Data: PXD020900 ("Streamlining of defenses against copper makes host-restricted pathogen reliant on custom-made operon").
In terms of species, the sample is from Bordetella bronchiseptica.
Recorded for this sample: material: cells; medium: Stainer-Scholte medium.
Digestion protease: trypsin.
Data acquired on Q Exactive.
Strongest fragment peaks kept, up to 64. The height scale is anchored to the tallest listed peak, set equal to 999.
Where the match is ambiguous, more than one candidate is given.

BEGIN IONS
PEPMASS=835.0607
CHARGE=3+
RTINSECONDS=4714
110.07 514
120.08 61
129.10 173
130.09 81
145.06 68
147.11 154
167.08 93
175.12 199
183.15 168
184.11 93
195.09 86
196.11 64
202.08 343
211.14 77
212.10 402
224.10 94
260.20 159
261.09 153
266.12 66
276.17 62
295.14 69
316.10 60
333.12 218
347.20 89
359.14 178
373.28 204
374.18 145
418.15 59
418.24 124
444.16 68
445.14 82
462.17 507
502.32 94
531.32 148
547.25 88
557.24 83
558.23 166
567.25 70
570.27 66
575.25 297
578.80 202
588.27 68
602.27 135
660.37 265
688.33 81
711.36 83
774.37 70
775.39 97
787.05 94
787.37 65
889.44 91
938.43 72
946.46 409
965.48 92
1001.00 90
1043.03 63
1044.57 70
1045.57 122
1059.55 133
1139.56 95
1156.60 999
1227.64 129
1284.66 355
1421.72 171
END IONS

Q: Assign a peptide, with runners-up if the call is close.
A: GSPNM(ox)AGTHNVHGAPLGNDEIAATR (prob. 0.99)

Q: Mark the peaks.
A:
- imm(H), 110.07
- b2, 145.06
- y1, 175.12
- int. PL-CO, 183.15
- int. PN-CO, 184.11
- int. HG, 195.09
- int. PL, 211.14
- int. PN, 212.10
- b3-H2O, 224.10
- int. HGA, 266.12
- y2, 276.17
- int. NM(ox)A, 333.12
- y3, 347.20
- int. PNM(ox), 359.14
- y4, 418.24
- y5, 531.32
- b7-CH4SO, 567.25
- y11++, 578.80
- y6, 660.37
- y14++, 711.36
- y7, 775.39
- y23+++, 787.05
- y8, 889.44
- y9, 946.46
- y19++, 965.48
- y20++, 1001.00
- y10, 1059.55
- y11-NH3, 1139.56
- y11, 1156.60
- y12, 1227.64
- y13, 1284.66
- y14, 1421.72